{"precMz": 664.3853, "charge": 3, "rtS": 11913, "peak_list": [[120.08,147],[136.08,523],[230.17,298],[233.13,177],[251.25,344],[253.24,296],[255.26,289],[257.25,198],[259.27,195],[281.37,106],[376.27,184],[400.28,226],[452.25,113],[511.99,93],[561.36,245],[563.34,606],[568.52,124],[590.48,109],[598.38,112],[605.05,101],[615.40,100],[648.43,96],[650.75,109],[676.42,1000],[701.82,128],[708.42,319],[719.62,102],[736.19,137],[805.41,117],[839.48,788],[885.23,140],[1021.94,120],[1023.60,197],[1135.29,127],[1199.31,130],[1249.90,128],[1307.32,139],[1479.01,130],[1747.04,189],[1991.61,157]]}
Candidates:
- [TMT6plex]-AVYIYLAPYFANK[TMT6plex], 99%
PTMs: a TMT 6/10/11-plex tag on the N-terminus and a TMT 6/10/11-plex tag on K13 | Calculated monoisotopic mass: 1990.1334 Da | Mass error: +0.4 ppm | Precursor neutral mass: 1990.134 Da | Residues the ladder does not order: A1-V2, L6-A7, P8-Y9, A11-N12
Peak assignments:
F immonium 120.08
Y immonium 136.08
intact tag 230.17
y1 376.27
b2 400.28
y3 561.36
b3 563.34
a4 648.43
b4 676.42
y4 708.42
b5 839.48
b7 1023.60

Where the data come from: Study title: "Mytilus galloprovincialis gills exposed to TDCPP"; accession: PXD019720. Taxonomy: Mytilus galloprovincialis. Mediterranean mussels were exposed for 7 and 28 days to seawater (control), an acetone solvent control, or 10 µg/L of the flame retardant TDCPP, and their gill proteomes were compared. Gill protein pools from the six treatments were labelled with TMT 6-plex, with one pool per treatment in each of three multiplexed experiments. Each experiment was split into eight high-pH reversed-phase fractions. Conditions of this sample: run type: fraction series; material: gills; mixed conditions: control, solvent control (acetone) and TDCPP 10 µg/L at 7 and 28 days; extract: high pH reversed-phase peptide fraction; fraction: fraction 8. The proteins had been digested by trypsin. The instrument in this experiment was LTQ Orbitrap Elite.